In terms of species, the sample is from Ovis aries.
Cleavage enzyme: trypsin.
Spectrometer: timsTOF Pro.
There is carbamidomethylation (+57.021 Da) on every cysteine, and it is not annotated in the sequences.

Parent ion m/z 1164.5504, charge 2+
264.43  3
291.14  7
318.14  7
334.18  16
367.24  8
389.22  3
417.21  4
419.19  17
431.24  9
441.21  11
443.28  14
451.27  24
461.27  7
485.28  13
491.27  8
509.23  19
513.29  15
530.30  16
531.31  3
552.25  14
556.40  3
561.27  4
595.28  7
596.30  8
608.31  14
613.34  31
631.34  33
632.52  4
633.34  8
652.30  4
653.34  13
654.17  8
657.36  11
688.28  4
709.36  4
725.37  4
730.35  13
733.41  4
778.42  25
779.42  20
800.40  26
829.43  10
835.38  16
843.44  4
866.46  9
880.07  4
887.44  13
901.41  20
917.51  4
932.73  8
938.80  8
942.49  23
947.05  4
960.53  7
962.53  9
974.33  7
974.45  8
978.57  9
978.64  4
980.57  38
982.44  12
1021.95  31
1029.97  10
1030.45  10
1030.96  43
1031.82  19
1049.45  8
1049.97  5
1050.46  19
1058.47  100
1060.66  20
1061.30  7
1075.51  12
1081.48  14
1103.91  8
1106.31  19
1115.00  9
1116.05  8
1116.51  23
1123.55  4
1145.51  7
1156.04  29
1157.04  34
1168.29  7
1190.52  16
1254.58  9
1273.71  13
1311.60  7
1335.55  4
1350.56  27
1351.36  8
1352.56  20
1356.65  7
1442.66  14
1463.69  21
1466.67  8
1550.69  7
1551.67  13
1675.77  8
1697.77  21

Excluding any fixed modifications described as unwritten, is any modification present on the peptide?
Negative.

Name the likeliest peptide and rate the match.
VLGPYTFSICDTSSFSDYIR (high, 99%)

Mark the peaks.
318.14 = GPY internal | 419.19 = GPYT internal | 451.27 = y3 | 530.30 = b5 | 613.34 = b6-H2O | 631.34 = b6 | 709.36 = PYTFSI internal | 778.42 = b7 | 800.40 = y6 | 887.44 = y7 | 960.53 = b9-H2O | 974.45 = y8 | 1029.97 = y17^2 | 1049.45 = y18-H2O^2 | 1049.97 = y18-NH3^2 | 1058.47 = y18^2 | 1075.51 = y9 | 1115.00 = y19^2 | 1156.04 = p-NH3^2 | 1190.52 = y10 | 1350.56 = y11 | 1550.69 = y13 | 1675.77 = b15 | 1697.77 = y14

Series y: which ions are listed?
y3, y6, y7, y8, y9, y10, y11, y13, y14, y17, y18 and y19.

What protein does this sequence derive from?
Ubiquitin like modifier activating enzyme 1 (UBA1, A0AC11C3N4), residues 377 to 396; number of other genes with the same peptide: 1.